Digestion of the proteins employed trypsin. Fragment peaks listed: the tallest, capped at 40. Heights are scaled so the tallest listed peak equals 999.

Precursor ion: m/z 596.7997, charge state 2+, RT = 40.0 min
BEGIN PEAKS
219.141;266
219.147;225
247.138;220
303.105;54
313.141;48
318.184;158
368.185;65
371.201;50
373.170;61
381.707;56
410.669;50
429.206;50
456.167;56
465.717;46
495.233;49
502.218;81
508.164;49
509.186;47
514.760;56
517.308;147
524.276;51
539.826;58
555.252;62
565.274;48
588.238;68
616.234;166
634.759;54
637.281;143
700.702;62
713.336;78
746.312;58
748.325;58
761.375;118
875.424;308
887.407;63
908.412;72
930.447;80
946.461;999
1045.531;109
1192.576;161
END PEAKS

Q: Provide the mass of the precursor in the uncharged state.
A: The neutral mass is 1191.585 Da, from (m/z − 1.00728) × 2.

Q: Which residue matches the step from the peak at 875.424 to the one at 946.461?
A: For a gap of 71.037, the match is alanine (A), with residue mass 71.037.

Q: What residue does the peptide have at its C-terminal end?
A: The residue is lysine (K).

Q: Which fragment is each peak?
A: 517.31 = y_4 | 761.38 = y_6 | 875.42 = y_7 | 946.46 = y_8 | 1045.53 = y_9 | 318.18 = b_3 | 429.21 = y_7-H2O++ | 514.76 = y_9-NH3++ | 219.15 = a_2

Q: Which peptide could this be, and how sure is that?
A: FVANDEWLAK, secure

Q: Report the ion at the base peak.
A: Peak at m/z 946.461, assigned y_8: the last 8 residues (ANDEWLAK), charge 1+.

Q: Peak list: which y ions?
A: y4, y6, y7, y8 and y9.